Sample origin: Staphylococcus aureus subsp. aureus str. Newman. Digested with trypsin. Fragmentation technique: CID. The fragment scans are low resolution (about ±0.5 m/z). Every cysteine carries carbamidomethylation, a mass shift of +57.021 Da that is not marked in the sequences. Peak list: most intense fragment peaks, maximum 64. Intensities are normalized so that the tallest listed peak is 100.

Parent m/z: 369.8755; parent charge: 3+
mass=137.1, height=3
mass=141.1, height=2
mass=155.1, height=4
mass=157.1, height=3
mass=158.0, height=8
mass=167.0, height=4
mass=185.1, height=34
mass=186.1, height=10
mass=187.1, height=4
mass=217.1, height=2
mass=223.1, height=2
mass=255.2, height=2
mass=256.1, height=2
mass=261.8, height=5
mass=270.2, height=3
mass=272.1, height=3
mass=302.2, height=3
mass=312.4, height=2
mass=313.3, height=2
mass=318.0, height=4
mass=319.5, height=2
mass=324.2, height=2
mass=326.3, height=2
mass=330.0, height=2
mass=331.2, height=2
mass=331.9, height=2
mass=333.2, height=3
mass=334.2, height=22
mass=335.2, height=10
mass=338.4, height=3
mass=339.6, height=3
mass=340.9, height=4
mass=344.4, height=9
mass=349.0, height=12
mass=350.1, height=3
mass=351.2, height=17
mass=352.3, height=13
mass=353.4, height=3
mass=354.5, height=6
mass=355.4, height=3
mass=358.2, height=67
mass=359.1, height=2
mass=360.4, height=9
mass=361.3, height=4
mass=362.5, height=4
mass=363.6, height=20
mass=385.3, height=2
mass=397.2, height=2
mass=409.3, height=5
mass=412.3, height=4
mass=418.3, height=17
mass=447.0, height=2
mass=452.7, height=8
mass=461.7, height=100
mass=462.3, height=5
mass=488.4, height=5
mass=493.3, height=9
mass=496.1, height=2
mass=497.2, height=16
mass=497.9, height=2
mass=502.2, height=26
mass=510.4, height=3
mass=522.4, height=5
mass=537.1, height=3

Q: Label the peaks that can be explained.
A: 185.1: y1 +R(+10); 272.1: y2 +S; 522.4: y4 +LH; 418.3: y7++ +VTI; 461.7: y8++ +S; 497.2: y9++ +A

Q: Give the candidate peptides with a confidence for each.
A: NASVTILHSR(+10)
Confidence: confident, 99%

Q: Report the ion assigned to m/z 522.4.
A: Ion: y4. m/z: 522.4. Corresponds to the last 4 residues (LHSR), charge 1+.

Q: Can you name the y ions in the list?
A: y1, y2, y4, y7, y8 and y9.

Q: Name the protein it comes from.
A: Bifunctional protein FolD (folD, A6QFS2), residues 182 to 191.